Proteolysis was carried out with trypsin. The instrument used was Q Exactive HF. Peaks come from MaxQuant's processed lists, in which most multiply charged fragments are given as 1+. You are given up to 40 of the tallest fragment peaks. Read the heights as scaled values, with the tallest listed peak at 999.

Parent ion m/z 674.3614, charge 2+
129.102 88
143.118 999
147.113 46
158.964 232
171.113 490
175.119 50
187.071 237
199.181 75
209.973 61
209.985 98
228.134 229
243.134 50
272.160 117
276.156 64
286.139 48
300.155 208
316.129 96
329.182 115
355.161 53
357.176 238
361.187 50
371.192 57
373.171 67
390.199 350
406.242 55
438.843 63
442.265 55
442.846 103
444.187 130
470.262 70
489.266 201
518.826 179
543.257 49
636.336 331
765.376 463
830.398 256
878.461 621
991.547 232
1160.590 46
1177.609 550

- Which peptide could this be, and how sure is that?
  AVGEIIEFVNEK [0.99]

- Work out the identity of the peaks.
  y1-H2O (129.102), a2 (143.118), y1 (147.113), b2 (171.113), internal-GE (187.071), b3 (228.134), internal-EI (243.134), y2 (276.156), internal-VGE (286.139), internal-GEI (300.155), a4 (329.182), b4 (357.176), internal-FVN (361.187), y3-NH3 (373.171), y3 (390.199), a5 (442.265), b5 (470.262), y4 (489.266), y5 (636.336), y6 (765.376), y7 (878.461), y8 (991.547), y10-NH3 (1160.590), y10 (1177.609)

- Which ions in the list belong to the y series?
  y1, y2, y3, y4, y5, y6, y7, y8 and y10.

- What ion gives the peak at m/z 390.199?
  Peak at m/z 390.199, assigned y3: the last 3 residues (NEK), charge 1+.

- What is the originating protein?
  Putative cell wall surface anchor family protein (NVIE_001020, A0A060HF95), residues 3727 to 3738.

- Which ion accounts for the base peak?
  What appears at m/z 143.118 is a2, namely the first 2 residues (AV), charge 1+, minus CO.